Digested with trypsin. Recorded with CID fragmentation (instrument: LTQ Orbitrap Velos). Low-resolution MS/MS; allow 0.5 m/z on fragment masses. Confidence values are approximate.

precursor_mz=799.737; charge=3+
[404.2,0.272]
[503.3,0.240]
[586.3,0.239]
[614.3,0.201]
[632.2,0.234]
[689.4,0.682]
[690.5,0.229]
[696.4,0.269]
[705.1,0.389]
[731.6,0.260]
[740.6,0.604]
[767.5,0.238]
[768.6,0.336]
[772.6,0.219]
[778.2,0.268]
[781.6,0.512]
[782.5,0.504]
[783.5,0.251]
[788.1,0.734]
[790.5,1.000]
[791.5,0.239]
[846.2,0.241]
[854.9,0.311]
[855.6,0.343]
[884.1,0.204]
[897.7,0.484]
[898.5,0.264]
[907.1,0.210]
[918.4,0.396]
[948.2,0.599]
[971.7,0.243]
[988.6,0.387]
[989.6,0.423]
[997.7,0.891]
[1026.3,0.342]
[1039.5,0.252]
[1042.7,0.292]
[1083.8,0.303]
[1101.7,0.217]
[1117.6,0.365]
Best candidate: DKNVEPTIAAIQGAAQTGEVGDGR, 99%
Bonds covered: 11 of 23
Observed mass: 2396.189 Da
Peaks accounted for: 404.2 [y4], 503.3 [y5], 586.3 [b5], 614.3 [y6-H2O or y13-H2O^2+], 689.4 [y7], 690.5 [y7 isotope], 705.1 [b14^2+], 731.6 [b15-H2O^2+], 740.6 [b15^2+], 790.5 [y8], 791.5 [y8 isotope], 846.2 [b17-H2O^2+], 854.9 [b17^2+], 918.4 [y9], 948.2 [b19^2+], 989.6 [y10], 997.7 [b20^2+], 1026.3 [b21^2+], 1039.5 [b10], 1083.8 [b22^2+], 1117.6 [y12]